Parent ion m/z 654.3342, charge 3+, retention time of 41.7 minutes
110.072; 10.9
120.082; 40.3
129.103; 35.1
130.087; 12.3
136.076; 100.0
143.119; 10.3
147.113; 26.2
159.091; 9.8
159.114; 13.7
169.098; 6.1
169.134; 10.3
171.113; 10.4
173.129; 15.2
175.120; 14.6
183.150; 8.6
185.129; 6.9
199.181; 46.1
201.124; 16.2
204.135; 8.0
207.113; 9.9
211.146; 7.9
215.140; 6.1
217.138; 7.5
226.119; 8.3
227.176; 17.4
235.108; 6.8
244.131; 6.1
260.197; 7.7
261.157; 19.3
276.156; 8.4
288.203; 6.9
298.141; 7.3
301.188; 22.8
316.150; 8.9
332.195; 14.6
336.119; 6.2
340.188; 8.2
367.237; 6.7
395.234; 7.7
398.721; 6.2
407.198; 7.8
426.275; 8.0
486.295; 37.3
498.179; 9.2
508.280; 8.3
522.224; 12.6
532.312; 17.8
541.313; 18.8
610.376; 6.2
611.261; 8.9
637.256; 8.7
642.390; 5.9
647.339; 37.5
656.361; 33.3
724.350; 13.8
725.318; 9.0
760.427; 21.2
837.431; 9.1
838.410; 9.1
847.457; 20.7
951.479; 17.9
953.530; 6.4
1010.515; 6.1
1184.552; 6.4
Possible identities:
* IIMNHDINYSIDSLANK, almost certain, 99%
Elemental formula: C85H137N23O28S
Theoretical neutral mass: 1959.9724 Da
Precursor mass error: +4.3 ppm
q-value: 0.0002
Precursor neutral mass: 1959.981 Da
Labelled peaks: 110.072 H immonium; 129.103 y1-H2O; 130.087 y1-NH3; 136.076 Y immonium; 147.113 y1; 173.129 int SI-CO; 185.129 int LA; 199.181 a2; 201.124 int SI; 227.176 b2; 244.131 y2-NH3; 261.157 y2; 298.141 int SID-H2O; 316.150 int SID; 332.195 y3; 498.179 int MNHD; 532.312 y5; 647.339 y6; 724.350 b6; 760.427 y7; 837.431 b7; 847.457 y8; 951.479 b8; 1010.515 y9; 1184.552 b10-NH3

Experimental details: Proteins were subjected to digestion with trypsin. MS2 spectra: HCD, acquired on Q Exactive HF-X.